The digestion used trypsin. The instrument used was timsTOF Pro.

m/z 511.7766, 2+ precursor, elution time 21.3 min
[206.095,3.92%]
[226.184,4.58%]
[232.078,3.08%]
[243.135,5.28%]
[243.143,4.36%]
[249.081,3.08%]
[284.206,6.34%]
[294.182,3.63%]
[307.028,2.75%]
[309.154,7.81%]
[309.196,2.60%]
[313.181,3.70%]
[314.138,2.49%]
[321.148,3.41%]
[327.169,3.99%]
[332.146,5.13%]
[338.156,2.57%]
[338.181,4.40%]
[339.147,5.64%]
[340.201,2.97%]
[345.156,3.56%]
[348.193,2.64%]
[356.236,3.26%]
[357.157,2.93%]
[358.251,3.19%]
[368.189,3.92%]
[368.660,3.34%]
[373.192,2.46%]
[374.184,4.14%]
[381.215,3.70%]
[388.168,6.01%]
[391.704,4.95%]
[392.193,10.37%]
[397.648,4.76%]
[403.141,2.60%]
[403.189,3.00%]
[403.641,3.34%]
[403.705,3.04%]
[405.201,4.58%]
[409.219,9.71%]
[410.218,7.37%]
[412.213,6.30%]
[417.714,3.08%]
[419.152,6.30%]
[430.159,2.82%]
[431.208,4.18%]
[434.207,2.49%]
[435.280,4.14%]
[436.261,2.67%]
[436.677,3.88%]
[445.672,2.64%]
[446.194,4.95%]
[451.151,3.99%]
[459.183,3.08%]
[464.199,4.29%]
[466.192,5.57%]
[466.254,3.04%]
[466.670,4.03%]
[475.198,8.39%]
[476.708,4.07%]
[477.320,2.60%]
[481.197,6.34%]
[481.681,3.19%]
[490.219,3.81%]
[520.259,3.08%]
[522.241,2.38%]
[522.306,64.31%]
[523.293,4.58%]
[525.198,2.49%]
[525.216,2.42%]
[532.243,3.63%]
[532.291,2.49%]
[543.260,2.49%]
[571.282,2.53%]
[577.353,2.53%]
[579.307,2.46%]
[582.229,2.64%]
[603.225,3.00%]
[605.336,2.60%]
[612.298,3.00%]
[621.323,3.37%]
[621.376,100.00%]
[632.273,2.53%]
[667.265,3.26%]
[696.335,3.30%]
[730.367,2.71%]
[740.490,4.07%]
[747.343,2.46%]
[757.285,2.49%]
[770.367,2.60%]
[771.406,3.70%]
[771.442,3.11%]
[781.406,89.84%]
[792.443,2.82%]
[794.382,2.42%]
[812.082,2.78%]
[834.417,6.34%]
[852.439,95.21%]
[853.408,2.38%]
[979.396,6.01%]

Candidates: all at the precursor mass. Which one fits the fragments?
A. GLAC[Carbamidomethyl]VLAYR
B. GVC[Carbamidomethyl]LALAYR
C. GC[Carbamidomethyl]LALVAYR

Choose A, GLAC[Carbamidomethyl]VLAYR.

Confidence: 99%
Fragment assignments:
| m/z | ion |
|---|---|
| 338.181 | y(2)+ +YR |
| 409.219 | y(3)+ +A |
| 522.306 | y(4)+ +L |
| 621.376 | y(5)+ +V |
| 781.406 | y(6)+ +C[Carbamidomethyl] |
| 852.439 | y(7)+ +A |
| 392.193 | y(3)-NH3+ |
| 232.078 | AC[Carbamidomethyl] internal |
| 348.193 | LAY internal |
| 373.192 | C[Carbamidomethyl]VL internal |